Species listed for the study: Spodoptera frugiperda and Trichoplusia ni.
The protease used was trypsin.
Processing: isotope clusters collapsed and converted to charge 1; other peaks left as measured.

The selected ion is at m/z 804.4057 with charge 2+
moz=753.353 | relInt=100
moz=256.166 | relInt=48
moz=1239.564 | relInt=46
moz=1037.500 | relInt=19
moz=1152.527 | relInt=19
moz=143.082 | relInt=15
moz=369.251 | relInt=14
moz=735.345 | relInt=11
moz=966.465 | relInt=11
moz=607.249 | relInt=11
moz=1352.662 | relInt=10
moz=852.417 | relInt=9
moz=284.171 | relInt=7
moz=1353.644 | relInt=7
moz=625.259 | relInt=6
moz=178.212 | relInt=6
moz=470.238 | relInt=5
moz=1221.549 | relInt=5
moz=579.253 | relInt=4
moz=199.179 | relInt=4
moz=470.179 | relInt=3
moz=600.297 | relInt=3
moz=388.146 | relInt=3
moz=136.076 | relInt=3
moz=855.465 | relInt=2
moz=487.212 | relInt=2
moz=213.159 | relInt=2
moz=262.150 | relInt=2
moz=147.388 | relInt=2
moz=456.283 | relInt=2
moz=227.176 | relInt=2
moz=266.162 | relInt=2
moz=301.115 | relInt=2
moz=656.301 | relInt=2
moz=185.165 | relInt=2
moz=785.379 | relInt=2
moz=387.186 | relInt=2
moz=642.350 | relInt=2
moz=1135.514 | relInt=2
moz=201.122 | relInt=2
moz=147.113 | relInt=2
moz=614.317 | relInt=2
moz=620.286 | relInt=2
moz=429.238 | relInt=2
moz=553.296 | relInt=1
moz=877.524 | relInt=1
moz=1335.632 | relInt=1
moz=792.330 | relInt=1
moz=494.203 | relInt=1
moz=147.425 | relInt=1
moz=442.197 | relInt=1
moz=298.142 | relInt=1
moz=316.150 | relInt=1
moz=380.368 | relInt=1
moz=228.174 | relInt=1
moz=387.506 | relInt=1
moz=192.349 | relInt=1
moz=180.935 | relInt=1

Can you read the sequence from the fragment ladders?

A neutral mass of 1606.797 Da follows from the precursor at m/z 804.4057 with charge 2+.

We read the y series from the C-terminus, starting from water plus a proton (19.018):
y1 147.113: +128.095 = K
y2 284.171: +137.058 = H
y ion 470.238: +186.067 = possibly W, or A + D, or E + G
y ion 656.301: +186.063 = possibly W, or A + D, or E + G
y ion 753.353: +97.052 = P
y ion 852.417: +99.064 = V
y ion 966.465: +114.048 = N
y ion 1037.500: +71.035 = A
y ion 1152.527: +115.027 = D
y ion 1239.564: +87.037 = S
y ion 1352.662: +113.098 = L/I
The whole peptide (MH+) lies 255.14 above the last y ion, matching an unresolved gap

b ions read from the N-terminal end; the starting point is a proton (1.007):
b ion 143.082: +142.075 = a mass that would fit A + A
b ion 256.166: +113.084 = L/I
b ion 369.251: +113.085 = L/I
b ion 456.283: +87.032 = S
b ion 642.350: +186.067 = possibly W, or A + D, or E + G
b ion 855.465: +213.115 = possibly G + R, or N + V

Combined: {142.075}LLSDANVP{186.063}{186.067}HK. These steps give only the mass of each gap. L = Leu or Ile.

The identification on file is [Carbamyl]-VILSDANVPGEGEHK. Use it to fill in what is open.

142.075 = [Carbamyl]-V (calculated 142.074)
186.063 = GE (calculated 186.064)
186.067 = GE (calculated 186.064)
Whole peptide: calculated 1606.795 Da, measured 1606.797.

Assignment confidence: 0.90
Matched peaks: 143.082 (b1); 147.113 (y1); 201.122 (internal LS); 227.176 (internal IL); 228.174 (a2); 256.166 (b2); 266.162 (y2-H2O); 284.171 (y2); 298.142 (internal LSD-H2O); 301.115 (internal DAN); 316.150 (internal LSD); 369.251 (b3); 387.186 (internal LSDA); 388.146 (internal SDAN); 429.238 (internal ILSD); 456.283 (b4); 470.238 (y4); 553.296 (b5-H2O); 607.249 (internal PGEGEH); 620.286 (y12^2); 642.350 (b6); 656.301 (y6); 735.345 (y7-H2O); 753.353 (y7); 852.417 (y8); 855.465 (b8); 966.465 (y9); 1037.500 (y10); 1135.514 (y11-NH3); 1152.527 (y11); 1221.549 (y12-H2O); 1239.564 (y12); 1335.632 (y13-NH3); 1352.662 (y13)